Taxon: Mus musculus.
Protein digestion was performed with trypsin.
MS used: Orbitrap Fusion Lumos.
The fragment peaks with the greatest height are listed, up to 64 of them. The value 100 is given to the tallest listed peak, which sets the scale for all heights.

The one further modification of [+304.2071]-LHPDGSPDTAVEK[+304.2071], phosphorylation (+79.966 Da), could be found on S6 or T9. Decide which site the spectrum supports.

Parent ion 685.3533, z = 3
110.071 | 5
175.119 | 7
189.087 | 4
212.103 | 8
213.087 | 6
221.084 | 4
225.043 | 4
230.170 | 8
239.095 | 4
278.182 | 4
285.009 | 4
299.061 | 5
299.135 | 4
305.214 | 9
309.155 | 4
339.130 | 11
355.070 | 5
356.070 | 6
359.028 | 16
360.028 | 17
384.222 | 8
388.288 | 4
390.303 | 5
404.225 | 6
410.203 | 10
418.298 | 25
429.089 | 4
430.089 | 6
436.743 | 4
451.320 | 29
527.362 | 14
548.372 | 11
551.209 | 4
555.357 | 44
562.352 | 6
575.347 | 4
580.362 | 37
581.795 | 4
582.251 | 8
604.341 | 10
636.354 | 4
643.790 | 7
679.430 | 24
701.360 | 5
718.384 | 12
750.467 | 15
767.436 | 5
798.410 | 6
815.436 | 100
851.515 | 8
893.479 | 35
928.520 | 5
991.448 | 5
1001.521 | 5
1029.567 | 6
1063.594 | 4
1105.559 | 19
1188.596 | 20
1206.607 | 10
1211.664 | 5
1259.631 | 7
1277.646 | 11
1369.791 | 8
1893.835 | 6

Take y5 at 851.515, b6 at 991.448 and y7 at 1063.594: this evidence fits S6 and not T9. S6 bears the modification, and the peptide is [+304.2071]-LHPDGS[+79.9663]PDTAVEK[+304.2071].

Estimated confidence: confident, 99%
Identified fragments: 110.071 = H immonium, 213.087 = internal PD, 278.182 = b2²⁺, 305.214 = whole tag, 384.222 = b4²⁺, 390.303 = a1, 418.298 = b1, 451.320 = y1, 527.362 = a2, 555.357 = b2, 562.352 = y2-H2O, 580.362 = y2, 643.790 = b9-H2O²⁺, 679.430 = y3, 701.360 = y11-H3PO4²⁺, 750.467 = y4, 767.436 = b4, 851.515 = y5, 893.479 = b6-H3PO4, 991.448 = b6, 1063.594 = y7, 1105.559 = b8-H3PO4, 1206.607 = b9-H3PO4, 1277.646 = b10-H3PO4